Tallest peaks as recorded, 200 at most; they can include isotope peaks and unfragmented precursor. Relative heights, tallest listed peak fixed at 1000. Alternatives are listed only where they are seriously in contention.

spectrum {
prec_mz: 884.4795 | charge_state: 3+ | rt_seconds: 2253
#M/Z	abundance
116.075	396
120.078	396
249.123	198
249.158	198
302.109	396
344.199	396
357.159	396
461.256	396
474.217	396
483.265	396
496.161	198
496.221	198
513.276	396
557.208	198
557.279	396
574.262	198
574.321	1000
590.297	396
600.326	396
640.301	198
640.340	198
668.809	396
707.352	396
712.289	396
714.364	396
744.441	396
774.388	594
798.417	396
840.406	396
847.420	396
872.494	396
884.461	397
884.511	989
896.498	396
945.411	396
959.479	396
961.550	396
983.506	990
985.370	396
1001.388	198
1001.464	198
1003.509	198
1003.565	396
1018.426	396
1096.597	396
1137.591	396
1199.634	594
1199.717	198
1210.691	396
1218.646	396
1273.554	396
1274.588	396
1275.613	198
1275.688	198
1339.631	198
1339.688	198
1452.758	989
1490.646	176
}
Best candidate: VSRDPEIVSILQDPVMQGILSQAR [highly likely]
Molecular formula: C114H195N33O37S; Precursor mass error: +2.0 ppm; Bond coverage: 8 of 23
Peak labels:
m/z 574.321: y_5
m/z 983.506: b_9
m/z 1452.758: b_13
m/z 1199.634: y_11
m/z 461.256: y_4
m/z 483.265: b_9-H2O++
m/z 600.326: y_11++
m/z 744.441: y_7
m/z 872.494: y_8
m/z 896.498: b_8
m/z 1096.597: b_10

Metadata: Sample details: organism: Schwanniomyces etchellsii; strain: CECT 11406; material: yeast cells. Enzymatic digestion was performed using trypsin. The instrument used was TripleTOF 6600+.